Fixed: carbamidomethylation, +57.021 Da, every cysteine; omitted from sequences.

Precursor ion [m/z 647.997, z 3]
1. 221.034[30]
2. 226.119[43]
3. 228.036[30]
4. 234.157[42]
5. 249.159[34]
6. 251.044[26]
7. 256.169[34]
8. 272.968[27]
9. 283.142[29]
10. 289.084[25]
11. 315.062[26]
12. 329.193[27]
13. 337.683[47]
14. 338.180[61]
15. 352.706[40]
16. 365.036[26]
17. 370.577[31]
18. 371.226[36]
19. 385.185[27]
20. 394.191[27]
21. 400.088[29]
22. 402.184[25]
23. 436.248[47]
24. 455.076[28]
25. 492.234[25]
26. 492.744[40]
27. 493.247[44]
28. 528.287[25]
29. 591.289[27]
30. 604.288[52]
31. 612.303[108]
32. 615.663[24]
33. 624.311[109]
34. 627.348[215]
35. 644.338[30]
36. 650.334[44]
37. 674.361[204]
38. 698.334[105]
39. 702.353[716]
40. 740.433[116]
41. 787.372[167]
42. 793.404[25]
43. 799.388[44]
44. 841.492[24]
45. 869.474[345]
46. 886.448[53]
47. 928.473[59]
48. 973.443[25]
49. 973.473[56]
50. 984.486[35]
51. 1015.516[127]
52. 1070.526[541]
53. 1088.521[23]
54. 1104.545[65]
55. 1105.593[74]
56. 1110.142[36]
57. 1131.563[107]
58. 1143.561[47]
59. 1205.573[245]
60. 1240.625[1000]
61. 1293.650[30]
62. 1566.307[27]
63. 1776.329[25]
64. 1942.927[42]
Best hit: SRSASGGVPQGFITSFESK
Certainty: 90%
Modified residues: none
Chemical formula: C84H132N24O29
Calculated monoisotopic mass: 1940.9592 Da
Bonds covered: 6 of 18
Protein: ATP-dependent RNA helicase SUV3, mitochondrial (SUV3, P32580)
Location: 504-522
Neutral mass: 1940.969 Da
Order not shown by the fragments: S1-V8, T14-K19
Explained peaks: 698.334 y6, 1015.516 y9, 1143.561 y10, 1240.625 y11, 702.353 b8, 984.486 b11, 492.744 b11^2+, 1131.563 b12, 793.404 y7-18, 612.303 y11-17^2+, 385.185 b4-17, 674.361 a8, 283.142 internal-PQG, 644.338 internal-PQGFIT, 493.247 b11^2+ isotope

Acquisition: This sample is of Saccharomyces cerevisiae origin. The study asks how the Pet20-domain protein Mrx6, with Pet20 and Mam33, regulates mitochondrial DNA copy number in budding yeast through the Lon protease Pim1. Mitochondrial proteomes and immunoprecipitates from wild-type and mutant strains were analysed by LC-MS/MS to find proteins stabilised when the Mrx6-Pim1 interaction is lost. Sample details: material: mitochondria. Digestion was done with trypsin. The mass spectrometer was impact II. Peaks come from MaxQuant's processed lists, in which most multiply charged fragments are given as 1+.